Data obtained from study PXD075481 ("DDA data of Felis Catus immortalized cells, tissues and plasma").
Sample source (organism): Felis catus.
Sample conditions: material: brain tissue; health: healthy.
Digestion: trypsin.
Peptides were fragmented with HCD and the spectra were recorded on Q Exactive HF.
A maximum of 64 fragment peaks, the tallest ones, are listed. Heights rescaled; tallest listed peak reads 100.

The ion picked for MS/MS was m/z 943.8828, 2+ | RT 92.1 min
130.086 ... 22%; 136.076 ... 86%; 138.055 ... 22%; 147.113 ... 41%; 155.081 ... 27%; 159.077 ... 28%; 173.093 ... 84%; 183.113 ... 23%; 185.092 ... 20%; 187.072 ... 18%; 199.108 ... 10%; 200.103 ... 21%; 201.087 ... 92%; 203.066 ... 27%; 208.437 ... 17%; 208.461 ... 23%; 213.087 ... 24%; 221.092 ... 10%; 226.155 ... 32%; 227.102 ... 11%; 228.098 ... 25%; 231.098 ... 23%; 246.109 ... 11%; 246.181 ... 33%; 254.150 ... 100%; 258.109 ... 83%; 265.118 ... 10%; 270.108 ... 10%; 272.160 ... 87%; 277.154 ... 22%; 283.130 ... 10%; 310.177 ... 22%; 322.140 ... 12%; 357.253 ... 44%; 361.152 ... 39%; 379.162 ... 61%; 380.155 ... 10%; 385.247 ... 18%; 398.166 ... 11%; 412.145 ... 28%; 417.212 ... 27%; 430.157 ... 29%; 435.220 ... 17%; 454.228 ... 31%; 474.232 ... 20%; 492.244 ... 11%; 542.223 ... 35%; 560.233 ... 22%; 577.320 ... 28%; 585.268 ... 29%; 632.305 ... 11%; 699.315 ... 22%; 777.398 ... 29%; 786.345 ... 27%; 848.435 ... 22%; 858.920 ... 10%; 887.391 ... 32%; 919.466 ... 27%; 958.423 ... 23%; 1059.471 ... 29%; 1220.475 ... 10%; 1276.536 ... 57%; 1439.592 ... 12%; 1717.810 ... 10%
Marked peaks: 130.09 is y1-NH3, 136.08 is imm Y, 147.11 is y1, 203.07 is b2, 228.10 is SGT-H2O internal, 246.11 is SGT internal, 310.18 is y2, 322.14 is GTY internal, 379.16 is GTYG internal, 430.16 is b5-H2O, 454.23 is y4, 585.27 is y5, 699.32 is y6, 786.35 is y7, 887.39 is y8, 958.42 is y9, 1059.47 is y10, 1276.54 is y12, 1439.59 is y13
Assignment: SDSGTYGC[+57.0215]TATSNMGSYK (0.99)
Monoisotopic mass: 1885.7458 Da
Precursor mass error: +2.8 ppm
Protein: Ig-like domain-containing protein (CADM3, A0ABI7XJQ6)
Residues whose order the peaks leave open: S1-D2, S3-T5, G7-C8, G15-S16